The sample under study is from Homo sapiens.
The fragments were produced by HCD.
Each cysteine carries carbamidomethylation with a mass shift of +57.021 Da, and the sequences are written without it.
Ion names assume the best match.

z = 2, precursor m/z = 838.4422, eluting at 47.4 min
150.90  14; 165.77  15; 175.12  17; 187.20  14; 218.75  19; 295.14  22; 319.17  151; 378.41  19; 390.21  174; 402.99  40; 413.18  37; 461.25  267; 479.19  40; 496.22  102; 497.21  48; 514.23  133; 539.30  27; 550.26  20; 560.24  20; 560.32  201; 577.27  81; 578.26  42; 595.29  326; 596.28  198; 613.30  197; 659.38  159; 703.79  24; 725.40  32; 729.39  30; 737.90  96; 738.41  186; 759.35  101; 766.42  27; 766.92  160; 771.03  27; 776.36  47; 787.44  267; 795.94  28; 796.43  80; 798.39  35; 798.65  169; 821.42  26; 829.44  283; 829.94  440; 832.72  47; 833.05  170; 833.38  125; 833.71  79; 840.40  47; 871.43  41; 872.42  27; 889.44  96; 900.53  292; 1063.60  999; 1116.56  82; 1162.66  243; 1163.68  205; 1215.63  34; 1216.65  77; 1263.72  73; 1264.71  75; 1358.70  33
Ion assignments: 175.12 [y1] | 319.17 [y3] | 390.21 [y4] | 413.18 [b5] | 461.25 [y5] | 496.22 [b6-H2O] | 497.21 [b6-NH3] | 514.23 [b6] | 560.32 [y6] | 595.29 [b7-H2O] | 596.28 [b7-NH3] | 613.30 [b7] | 659.38 [y7] | 729.39 [y14-NH3²⁺] | 737.90 [y14²⁺] | 759.35 [b8-NH3] | 766.42 [y15²⁺] | 776.36 [b8] | 787.44 [y8] | 829.44 [precursor-H2O²⁺] | 829.94 [precursor-NH3²⁺] | 871.43 [b9-H2O] | 872.42 [b9-NH3] | 889.44 [b9] | 900.53 [y9] | 1063.60 [y10] | 1116.56 [b11] | 1162.66 [y11] | 1215.63 [b12] | 1263.72 [y12] | 1264.71 [y12 iso1]
Suggested sequence: SGGPNTVYLQVVAAGSR
Confidence in the match: 0.99
PTMs: none
Elemental formula: C72H118N22O24
Calculated mass: 1674.8689 Da
Explained intensity: 73%
Protein match: Zinc phosphodiesterase ELAC protein 2 (ELAC2, Q9BQ52)
Organism: Homo sapiens
Observed mass: 1674.870 Da